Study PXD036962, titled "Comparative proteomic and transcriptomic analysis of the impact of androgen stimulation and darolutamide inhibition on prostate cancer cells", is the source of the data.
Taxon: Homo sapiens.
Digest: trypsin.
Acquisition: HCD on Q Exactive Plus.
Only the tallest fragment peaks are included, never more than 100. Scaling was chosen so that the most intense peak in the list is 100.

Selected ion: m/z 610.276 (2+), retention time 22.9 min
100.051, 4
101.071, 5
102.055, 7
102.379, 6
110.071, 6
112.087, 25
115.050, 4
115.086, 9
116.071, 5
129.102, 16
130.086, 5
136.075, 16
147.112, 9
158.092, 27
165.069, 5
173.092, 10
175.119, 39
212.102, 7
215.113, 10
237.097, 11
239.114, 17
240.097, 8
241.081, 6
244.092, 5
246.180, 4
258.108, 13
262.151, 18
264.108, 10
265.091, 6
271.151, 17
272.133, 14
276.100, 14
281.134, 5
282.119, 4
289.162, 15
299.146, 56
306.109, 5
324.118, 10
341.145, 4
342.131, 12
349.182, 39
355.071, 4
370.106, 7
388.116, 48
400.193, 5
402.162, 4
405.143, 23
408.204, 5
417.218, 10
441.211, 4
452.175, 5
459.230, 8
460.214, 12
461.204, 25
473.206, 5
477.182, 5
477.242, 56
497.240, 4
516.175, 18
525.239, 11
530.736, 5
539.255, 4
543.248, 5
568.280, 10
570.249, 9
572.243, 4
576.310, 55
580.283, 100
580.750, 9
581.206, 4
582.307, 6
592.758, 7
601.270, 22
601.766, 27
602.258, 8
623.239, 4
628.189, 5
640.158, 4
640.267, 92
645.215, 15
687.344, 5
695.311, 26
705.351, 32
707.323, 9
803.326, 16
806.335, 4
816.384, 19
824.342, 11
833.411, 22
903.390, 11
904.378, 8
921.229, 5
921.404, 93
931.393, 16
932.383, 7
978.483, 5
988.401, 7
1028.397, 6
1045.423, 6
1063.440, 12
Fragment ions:
580.28,y5
921.40,y8
640.27,b5
299.15,b2
175.12,y1
158.09,y1-NH3
601.77,precursor-NH3²⁺
695.31,y6
461.20,y8²⁺
112.09,R-NH3 immonium
601.27,precursor-H2O²⁺
271.15,a2
803.33,b6
931.39,b7
136.08,Y immonium
289.16,y3
272.13,y3-NH3
903.39,y8-H2O
525.24,b4
824.34,y7
417.22,y4
215.11,y2-NH3
904.38,y8-NH3
102.06,E immonium
988.40,b8
1045.42,b9
1028.40,b9-NH3
101.07,Q immonium
530.74,y9-NH3²⁺
400.19,y4-NH3
281.13,b2-H2O
115.05,a1
806.34,y7-H2O
402.16,b6²⁺
623.24,b5-NH3
282.12,b2-NH3
539.26,y9²⁺
Proposed sequence: [+27.9949]-NRPEDYQGGR - moderate
Neutral mass: 1218.537 Da